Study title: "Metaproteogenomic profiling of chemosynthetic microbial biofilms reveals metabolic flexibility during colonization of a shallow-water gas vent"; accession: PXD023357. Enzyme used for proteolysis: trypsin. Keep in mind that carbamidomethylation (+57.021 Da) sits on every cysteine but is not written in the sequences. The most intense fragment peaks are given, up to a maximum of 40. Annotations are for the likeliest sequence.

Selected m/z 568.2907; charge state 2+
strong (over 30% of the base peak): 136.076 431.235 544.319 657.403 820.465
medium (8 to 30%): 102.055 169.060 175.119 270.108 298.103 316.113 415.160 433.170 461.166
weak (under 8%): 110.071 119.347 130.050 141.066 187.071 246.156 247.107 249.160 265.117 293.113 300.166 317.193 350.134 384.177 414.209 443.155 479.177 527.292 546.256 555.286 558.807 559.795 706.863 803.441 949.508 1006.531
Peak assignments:
175.119 y(1)
246.156 y(2)
317.193 y(3)
431.235 y(4)
544.319 y(5)
657.403 y(6)
820.465 y(7)
949.508 y(8)
1006.531 y(9)
187.071 b(2)
316.113 b(3)
479.177 b(4)
300.166 y(3)-NH3
414.209 y(4)-NH3
527.292 y(5)-NH3
803.441 y(7)-NH3
169.060 b(2)-H2O
298.103 b(3)-H2O
461.166 b(4)-H2O
102.055 a(1)
265.117 int EY-CO
293.113 int EY
350.134 int GEY
136.076 imm Y
Best candidate: EGEYILNAAR
How sure: near certain
Other contenders: none
Formula: C49H78N14O17 | Calculated mass: 1134.5669 Da | Precursor error: -0.1 ppm | Matched intensity: 85% | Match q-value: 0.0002